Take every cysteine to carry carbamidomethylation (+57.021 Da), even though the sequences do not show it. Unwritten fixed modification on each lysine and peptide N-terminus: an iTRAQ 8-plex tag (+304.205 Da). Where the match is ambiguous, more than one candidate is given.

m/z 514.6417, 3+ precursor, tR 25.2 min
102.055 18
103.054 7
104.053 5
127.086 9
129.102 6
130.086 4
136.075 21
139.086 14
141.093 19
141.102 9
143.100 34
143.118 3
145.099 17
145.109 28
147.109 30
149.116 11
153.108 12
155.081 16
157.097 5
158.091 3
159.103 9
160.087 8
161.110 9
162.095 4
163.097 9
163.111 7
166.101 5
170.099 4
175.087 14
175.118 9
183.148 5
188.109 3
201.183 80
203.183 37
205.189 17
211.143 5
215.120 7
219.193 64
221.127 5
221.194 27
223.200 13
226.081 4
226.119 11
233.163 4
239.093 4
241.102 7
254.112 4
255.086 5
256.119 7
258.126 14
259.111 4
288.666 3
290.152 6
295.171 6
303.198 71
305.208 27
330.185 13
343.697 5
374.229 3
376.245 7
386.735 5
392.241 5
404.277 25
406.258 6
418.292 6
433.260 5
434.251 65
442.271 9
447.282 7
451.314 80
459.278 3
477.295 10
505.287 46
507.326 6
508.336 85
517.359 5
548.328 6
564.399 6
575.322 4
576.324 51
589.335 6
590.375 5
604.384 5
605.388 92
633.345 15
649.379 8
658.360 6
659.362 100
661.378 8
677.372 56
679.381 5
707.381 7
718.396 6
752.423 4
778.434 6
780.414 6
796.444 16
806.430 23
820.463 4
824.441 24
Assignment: EAATFIPGK [0.99]
PTMs: only the fixed ones
Formula: C57[13C]14H116N16[15N]2O19
Calculated mass: 1540.9075 Da
Precursor mass error: -2.7 ppm
Cleavages seen: 8 of 8
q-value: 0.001
From protein: Photosystem II extrinsic protein O (psbO, B0JTE4)
Position in protein: 90-98
Neutral mass: 1540.903 Da
Annotation: 451.314 y1 | 508.336 y2 | 605.388 y3 | 303.198 y3(2+) | 434.251 b1 | 505.287 b2 | 576.324 b3 | 677.372 b4 | 824.441 b5 | 659.362 b4-18 | 806.430 b5-18 | 406.258 a1 | 477.295 a2 | 548.328 a3 | 649.379 a4 | 796.444 a5 | 127.086 int PG-28 | 155.081 int PG | 183.148 int IP-28 | 211.143 int IP | 102.055 imm. E | 305.208 intact tag

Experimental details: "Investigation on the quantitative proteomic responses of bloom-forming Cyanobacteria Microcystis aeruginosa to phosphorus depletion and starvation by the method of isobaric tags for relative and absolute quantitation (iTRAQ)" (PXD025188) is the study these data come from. The sample under study is from Microcystis aeruginosa. Conditions of this sample: strain: FACHB-905; material: cells; medium: BG-11 with varied phosphorus; time: 7 days; mixed conditions: phosphorus 5.4 mg/L (2 replicates), 0.054 mg/L (3 replicates), 0 mg/L (3 replicates); fraction: SCX fraction 7. Digestion was done with trypsin. MS/MS on Q Exactive HF, fragmentation by HCD.